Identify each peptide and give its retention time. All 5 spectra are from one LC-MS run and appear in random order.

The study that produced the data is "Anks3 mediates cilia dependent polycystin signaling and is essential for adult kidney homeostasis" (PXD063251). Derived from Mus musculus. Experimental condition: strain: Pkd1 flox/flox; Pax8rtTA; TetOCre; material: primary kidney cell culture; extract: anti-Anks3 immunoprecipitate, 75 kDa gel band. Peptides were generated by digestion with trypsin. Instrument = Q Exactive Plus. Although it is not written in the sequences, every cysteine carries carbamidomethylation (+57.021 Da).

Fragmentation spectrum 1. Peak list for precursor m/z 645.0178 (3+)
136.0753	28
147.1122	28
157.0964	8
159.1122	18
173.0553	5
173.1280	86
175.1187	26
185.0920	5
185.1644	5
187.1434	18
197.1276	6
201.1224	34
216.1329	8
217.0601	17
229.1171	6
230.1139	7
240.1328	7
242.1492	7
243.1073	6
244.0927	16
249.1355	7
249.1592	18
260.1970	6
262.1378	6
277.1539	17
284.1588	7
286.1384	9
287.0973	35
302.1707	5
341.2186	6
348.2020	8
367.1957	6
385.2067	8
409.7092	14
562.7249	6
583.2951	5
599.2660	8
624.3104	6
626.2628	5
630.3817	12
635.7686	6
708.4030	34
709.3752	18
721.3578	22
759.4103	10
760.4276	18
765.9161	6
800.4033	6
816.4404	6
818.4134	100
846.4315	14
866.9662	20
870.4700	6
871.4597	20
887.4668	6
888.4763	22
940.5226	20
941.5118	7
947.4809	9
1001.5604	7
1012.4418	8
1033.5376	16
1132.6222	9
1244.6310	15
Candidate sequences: {"SLTTLGVEVSKPPPQHDK": "99%"}
What each peak is:
818.4134 → y_7
173.1280 → a_2
201.1224 → b_2
147.1122 → y_1
721.3578 → y_6
866.9662 → y_16^2+
709.3752 → y_13^2+
1033.5376 → y_9
1244.6310 → y_11-17
409.7092 → y_7^2+
759.4103 → b_15-17^2+
1132.6222 → y_10
286.1384 → internal GVE
385.2067 → b_4-18
216.1329 → internal SK
157.0964 → internal GV
284.1588 → b_3-18
800.4033 → y_7-18
624.3104 → y_5
765.9161 → y_14^2+
816.4404 → y_15^2+
229.1171 → internal VE
262.1378 → y_2
302.1707 → b_3
RT: 66.3 min

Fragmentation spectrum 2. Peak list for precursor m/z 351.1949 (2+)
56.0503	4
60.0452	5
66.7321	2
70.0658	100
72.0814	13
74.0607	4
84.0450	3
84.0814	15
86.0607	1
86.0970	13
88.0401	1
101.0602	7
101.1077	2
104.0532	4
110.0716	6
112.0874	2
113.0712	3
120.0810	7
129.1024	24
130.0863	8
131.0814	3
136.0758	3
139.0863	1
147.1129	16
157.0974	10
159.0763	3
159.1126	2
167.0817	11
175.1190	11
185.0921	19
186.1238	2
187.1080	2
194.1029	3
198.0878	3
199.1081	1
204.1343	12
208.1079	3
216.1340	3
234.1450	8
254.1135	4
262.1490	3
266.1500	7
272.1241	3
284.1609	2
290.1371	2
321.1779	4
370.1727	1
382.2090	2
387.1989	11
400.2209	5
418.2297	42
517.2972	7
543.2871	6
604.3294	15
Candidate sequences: {"PSVPSSK": "99%"}
What each peak is:
70.0658 → imm(P)
418.2297 → y_4
129.1024 → y_1-18
185.0921 → b_2
147.1129 → y_1
84.0814 → imm(K-17)
604.3294 → y_6
72.0814 → imm(V)
167.0817 → b_2-18
157.0974 → a_2
130.0863 → y_1-17
234.1450 → y_2
517.2972 → y_5
266.1500 → b_3-18
400.2209 → y_4-18
60.0452 → imm(S)
254.1135 → internal PSS-18
321.1779 → y_3
216.1340 → y_2-18
272.1241 → internal PSS
284.1609 → b_3
101.1077 → imm(K)
187.1080 → internal SV
159.1126 → internal SV-28
RT: 23.1 min

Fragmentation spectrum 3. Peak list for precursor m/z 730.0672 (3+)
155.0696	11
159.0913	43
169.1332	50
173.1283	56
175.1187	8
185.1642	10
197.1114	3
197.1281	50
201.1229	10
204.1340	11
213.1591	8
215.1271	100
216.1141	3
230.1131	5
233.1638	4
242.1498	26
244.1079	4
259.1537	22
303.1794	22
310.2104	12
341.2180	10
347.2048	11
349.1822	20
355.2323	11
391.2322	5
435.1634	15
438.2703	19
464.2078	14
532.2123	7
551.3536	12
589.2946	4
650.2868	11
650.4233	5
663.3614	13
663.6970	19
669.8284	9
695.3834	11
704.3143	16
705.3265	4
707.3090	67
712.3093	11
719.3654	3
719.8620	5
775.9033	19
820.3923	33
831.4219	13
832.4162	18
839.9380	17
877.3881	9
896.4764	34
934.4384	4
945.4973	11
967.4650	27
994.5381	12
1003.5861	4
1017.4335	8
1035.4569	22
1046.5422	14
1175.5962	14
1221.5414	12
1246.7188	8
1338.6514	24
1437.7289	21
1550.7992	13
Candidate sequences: {"SIPVIQIVYETLKDQQEGK": "99%"}
What each peak is:
173.1283 → a_2
896.4764 → y_15^2+
1338.6514 → y_11
1437.7289 → y_12
663.6970 → y_17^3+ 13C
775.9033 → y_13^2+
438.2703 → internal PVIQ
832.4162 → y_7
839.9380 → y_14^2+
704.3143 → y_6
1175.5962 → y_10
1046.5422 → y_9
1550.7992 → y_13
831.4219 → y_14-17^2+
663.3614 → y_17^3+
551.3536 → internal PVIQI
994.5381 → y_17^2+
310.2104 → internal IPV
945.4973 → y_8
204.1340 → y_2
355.2323 → internal IQI
341.2180 → internal VIQ
201.1229 → b_2
669.8284 → y_11^2+
650.4233 → internal PVIQIV
719.8620 → y_12^2+ 13C
589.2946 → y_5
719.3654 → y_12^2+
RT: 158.9 min

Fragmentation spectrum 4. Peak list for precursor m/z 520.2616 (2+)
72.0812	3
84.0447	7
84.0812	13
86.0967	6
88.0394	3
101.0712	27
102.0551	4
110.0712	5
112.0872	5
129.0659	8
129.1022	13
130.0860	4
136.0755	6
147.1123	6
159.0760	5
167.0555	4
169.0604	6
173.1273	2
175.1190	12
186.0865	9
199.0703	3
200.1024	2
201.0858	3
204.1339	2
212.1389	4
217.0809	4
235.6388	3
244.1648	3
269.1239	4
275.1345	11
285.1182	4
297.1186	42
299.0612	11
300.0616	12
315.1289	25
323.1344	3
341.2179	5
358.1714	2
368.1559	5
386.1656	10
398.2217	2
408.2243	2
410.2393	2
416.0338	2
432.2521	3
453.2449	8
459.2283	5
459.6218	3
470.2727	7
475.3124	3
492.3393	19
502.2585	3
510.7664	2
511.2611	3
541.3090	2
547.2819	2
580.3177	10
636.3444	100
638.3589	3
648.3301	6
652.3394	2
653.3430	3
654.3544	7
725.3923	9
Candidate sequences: {"EGQAP[+15.9949]APPTR": "90%"}
What each peak is:
636.3444 → y_6-18
297.1186 → b_3-18
101.0712 → imm(Q)
315.1289 → b_3
175.1190 → y_1
386.1656 → b_4
725.3923 → y_7
186.0865 → internal GQ
453.2449 → y_4-17
84.0447 → imm(E-18)
470.2727 → y_4
654.3544 → y_6
169.0604 → b_2-18
368.1559 → b_4-18
112.0872 → imm(R-17)
159.0760 → a_2
102.0551 → a_1
511.2611 → p-18^2+
358.1714 → a_4
200.1024 → internal QA
541.3090 → y_5
RT: 27.2 min

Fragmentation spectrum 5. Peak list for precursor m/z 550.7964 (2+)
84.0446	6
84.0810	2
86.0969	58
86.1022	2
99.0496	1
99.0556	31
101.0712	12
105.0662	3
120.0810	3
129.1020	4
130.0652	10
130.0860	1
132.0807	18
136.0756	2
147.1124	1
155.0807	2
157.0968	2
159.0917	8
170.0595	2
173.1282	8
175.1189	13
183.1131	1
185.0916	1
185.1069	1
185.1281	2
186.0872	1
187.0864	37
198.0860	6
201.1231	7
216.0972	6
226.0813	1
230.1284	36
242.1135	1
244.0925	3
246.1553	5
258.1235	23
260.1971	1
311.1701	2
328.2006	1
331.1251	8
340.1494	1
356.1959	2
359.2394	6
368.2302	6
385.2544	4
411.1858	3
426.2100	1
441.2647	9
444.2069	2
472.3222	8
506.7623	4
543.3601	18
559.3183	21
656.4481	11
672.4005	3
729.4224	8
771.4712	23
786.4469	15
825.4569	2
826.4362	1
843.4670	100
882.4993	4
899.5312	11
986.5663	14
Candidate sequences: {"AWGGGLSSPLR": "99%"}
What each peak is:
843.4670 → y_9
86.0969 → imm(L/I)
230.1284 → a_2
258.1235 → b_2
559.3183 → y_5
786.4469 → y_8
175.1189 → y_1
729.4224 → y_7
173.1282 → internal LS-28
159.0917 → imm(W)
201.1231 → internal LS
368.2302 → y_3-17
385.2544 → y_3
506.7623 → y_10-17^2+
672.4005 → y_6
825.4569 → y_9-18
157.0968 → internal SP-28
185.0916 → internal SP
183.1131 → internal LS-18
826.4362 → y_9-17
RT: 87.0 min